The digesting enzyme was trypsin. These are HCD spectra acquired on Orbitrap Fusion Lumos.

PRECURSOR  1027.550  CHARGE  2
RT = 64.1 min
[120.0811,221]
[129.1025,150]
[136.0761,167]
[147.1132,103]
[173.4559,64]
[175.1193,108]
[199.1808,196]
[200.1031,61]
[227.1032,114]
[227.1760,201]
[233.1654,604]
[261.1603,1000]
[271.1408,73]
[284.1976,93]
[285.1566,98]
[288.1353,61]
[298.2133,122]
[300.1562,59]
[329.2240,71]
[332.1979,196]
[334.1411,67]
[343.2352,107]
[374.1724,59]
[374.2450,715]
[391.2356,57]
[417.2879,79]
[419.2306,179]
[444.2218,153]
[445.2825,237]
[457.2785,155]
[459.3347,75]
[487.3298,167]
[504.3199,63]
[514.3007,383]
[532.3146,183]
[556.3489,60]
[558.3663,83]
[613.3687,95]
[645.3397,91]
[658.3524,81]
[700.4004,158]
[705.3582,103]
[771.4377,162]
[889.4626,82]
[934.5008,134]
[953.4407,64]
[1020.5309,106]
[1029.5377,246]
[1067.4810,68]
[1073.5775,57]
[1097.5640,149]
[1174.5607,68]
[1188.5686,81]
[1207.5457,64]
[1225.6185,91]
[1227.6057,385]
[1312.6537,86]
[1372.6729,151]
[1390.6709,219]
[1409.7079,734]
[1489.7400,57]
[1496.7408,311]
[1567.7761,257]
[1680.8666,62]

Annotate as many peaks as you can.
120.0811 -> imm(F), 129.1025 -> y1-H2O, 136.0761 -> imm(Y), 147.1132 -> y1, 199.1808 -> int(II-CO), 227.1760 -> int(II), 233.1654 -> a2, 261.1603 -> b2, 271.1408 -> int(GVN), 298.2133 -> int(IIA), 343.2352 -> y3, 374.2450 -> b3, 457.2785 -> y4, 459.3347 -> a4, 487.3298 -> b4, 556.3489 -> y5, 558.3663 -> b5, 613.3687 -> y6, 700.4004 -> y7, 705.3582 -> y14^2+, 771.4377 -> y8, 934.5008 -> y9, 1097.5640 -> y10, 1225.6185 -> y12, 1312.6537 -> y13, 1409.7079 -> y14, 1496.7408 -> y15, 1567.7761 -> y16, 1680.8666 -> y17

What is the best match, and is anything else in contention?
FIIIASPSGAYYASGVNPVK (prob. 0.99)

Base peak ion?
For m/z 261.1603, the assignment is b2: the first 2 residues (FI), charge 1+.

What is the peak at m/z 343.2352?
The ion at m/z 343.2352 is y3, corresponding to the last 3 residues (PVK), charge 1+.

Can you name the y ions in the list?
y1, y3, y4, y5, y6, y7, y8, y9, y10, y12, y13, y14, y15, y16 and y17.